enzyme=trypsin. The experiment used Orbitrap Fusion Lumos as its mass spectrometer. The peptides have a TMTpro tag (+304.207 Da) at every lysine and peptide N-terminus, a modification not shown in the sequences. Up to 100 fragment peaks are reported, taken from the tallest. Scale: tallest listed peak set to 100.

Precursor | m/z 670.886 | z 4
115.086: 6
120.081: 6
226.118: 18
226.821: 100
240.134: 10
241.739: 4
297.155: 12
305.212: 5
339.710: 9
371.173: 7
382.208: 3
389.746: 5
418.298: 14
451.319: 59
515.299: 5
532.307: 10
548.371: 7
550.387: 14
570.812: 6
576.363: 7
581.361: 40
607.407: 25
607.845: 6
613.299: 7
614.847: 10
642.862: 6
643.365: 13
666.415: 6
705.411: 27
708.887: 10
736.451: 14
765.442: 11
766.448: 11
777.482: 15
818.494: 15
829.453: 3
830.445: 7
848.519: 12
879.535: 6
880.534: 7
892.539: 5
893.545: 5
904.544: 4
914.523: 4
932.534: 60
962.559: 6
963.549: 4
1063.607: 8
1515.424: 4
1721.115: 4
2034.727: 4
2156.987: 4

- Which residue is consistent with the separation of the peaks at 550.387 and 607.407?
  The peaks are 57.020 apart, matching glycine (G) with residue mass 57.021.

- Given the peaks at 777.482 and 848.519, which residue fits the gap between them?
  The step is 71.037; alanine (A) has residue mass 71.037 and matches it.

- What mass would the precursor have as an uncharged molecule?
  A neutral mass of 2679.515 Da follows from (m/z − 1.00728) × 4.

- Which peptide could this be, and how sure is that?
  LYPVANTPAAMLELGVEGVK
Confidence in the match: 0.99
Other contenders: none found

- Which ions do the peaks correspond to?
  int(PAA) = 240.134, cleaved tag = 305.212, int(PAAM) = 371.173, int(PVAN) = 382.208, b1 = 418.298, y1 = 451.319, y2 = 550.387, b2 = 581.361, y3 = 607.407, int(PAAMLE) = 613.299, y4 = 736.451, b4 = 777.482, y5-NH3 = 818.494, b5 = 848.519, y6 = 892.539, y6 iso1 = 893.545, b6 = 962.559, b7 = 1063.607

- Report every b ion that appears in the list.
  b1, b2, b4, b5, b6 and b7.

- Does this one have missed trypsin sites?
  None were missed.

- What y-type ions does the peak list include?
  y1, y2, y3, y4 and y6.